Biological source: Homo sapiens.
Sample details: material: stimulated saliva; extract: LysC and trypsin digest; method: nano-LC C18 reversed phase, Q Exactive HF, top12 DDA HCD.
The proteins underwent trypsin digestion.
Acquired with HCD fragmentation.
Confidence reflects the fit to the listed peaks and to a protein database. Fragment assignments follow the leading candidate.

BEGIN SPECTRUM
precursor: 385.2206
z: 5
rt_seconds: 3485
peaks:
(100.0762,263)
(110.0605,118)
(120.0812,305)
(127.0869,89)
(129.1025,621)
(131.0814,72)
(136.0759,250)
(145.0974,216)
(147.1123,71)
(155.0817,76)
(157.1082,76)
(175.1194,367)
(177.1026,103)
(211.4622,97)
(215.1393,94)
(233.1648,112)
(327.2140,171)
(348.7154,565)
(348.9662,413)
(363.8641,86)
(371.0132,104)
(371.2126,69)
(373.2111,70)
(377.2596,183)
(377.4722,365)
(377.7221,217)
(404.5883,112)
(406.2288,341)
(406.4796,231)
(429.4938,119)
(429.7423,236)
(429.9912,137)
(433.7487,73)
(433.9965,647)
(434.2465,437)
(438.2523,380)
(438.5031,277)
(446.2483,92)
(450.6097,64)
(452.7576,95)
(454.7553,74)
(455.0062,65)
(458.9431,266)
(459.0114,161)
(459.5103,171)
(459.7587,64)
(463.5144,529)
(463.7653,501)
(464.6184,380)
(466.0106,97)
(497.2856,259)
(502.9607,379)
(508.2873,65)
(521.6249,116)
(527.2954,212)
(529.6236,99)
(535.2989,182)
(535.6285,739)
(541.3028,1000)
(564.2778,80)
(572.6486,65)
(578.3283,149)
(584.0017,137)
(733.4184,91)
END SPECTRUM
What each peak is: 175.1194 is y1 +R; 377.2596 is y6++; 464.6184 is y10+++; 502.9607 is y11+++ +D; 541.3028 is y12+++ +D; 584.0017 is y13+++ +K; 371.0132 is y14^5 +T; 157.1082 is y1-H2O; 155.0817 is b2-H2O; 145.0974 is a2; 136.0759 is immonium Y; 371.2126 is y14^5 13C
Peptide candidates: {"ATKDDYYRRPLRVLR": "probable"}
Elemental formula: C85H140N28O23; Calculated monoisotopic mass: 1921.0646 Da; Share of listed intensity explained: 23%; Organism: Homo sapiens